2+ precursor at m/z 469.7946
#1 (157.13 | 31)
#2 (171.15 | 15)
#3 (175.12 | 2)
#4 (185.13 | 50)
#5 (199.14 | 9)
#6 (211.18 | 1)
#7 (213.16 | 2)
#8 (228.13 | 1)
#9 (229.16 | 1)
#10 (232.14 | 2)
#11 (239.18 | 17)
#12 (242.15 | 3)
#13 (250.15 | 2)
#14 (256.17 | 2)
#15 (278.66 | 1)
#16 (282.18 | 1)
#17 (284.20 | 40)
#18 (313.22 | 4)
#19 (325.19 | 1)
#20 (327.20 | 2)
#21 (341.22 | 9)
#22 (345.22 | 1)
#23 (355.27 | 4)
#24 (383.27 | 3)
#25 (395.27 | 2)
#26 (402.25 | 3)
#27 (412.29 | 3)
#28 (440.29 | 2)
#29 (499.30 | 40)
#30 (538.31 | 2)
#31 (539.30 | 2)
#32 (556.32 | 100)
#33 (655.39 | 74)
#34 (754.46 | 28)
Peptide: ALVVGPGLGR
How sure: 0.99
Modified residues: none; Theoretical neutral mass: 937.5709 Da; Mass error: +4.0 ppm; Taxon: Homo sapiens; Observed mass: 937.575 Da
Annotation:
* 157.13 = a2
* 171.15 = internal VV-CO
* 175.12 = y1
* 185.13 = b2
* 199.14 = internal VV
* 213.16 = internal LV
* 228.13 = internal GLG
* 232.14 = y2
* 250.15 = y5++
* 256.17 = internal VVG
* 278.66 = y6++
* 284.20 = b3
* 325.19 = internal GPGL
* 345.22 = y3
* 355.27 = a4
* 383.27 = b4
* 402.25 = y4
* 412.29 = a5
* 440.29 = b5
* 499.30 = y5
* 539.30 = y6-NH3
* 556.32 = y6
* 655.39 = y7
* 754.46 = y8

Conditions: This sample is of Homo sapiens origin. Ion dissociation was performed by HCD.